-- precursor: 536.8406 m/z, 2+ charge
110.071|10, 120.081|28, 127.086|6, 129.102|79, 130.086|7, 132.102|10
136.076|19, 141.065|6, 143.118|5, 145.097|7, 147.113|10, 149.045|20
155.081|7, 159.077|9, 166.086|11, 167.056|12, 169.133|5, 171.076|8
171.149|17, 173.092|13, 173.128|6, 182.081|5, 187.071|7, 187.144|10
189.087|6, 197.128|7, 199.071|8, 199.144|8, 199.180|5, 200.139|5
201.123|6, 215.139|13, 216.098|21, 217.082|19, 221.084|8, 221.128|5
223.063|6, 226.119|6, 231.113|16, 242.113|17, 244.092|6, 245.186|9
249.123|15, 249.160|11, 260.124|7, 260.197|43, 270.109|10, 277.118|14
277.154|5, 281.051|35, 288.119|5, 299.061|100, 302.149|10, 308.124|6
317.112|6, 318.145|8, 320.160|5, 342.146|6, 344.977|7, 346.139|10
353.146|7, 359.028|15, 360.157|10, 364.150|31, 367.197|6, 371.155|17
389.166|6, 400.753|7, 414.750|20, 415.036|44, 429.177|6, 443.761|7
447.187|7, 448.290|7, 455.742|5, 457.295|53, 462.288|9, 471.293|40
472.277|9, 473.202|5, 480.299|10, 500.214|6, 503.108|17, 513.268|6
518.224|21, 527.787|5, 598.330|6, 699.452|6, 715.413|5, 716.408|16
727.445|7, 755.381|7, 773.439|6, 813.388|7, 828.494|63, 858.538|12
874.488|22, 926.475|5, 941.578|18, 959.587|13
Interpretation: LTRISKEIL
Assignment confidence: very low
Other contenders: ITKRVTEIL - very low
Another sequence also explains some of the peaks.
Assignments (first sequence):
  132.102 y1
  187.144 a2
  197.128 b2-H2O
  215.139 b2
  245.186 y2
  414.750 b7^2
  462.288 b8-H2O^2
  471.293 b8^2
  480.299 y8^2
  699.452 b6
  828.494 b7
  858.538 y7
  941.578 b8
  959.587 y8

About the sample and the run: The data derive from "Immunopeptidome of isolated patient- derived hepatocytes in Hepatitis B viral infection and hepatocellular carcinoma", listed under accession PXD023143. Source species: Homo sapiens. Protease treatment was omitted before the peptides were measured. Run on Orbitrap Fusion Lumos, fragmented with HCD.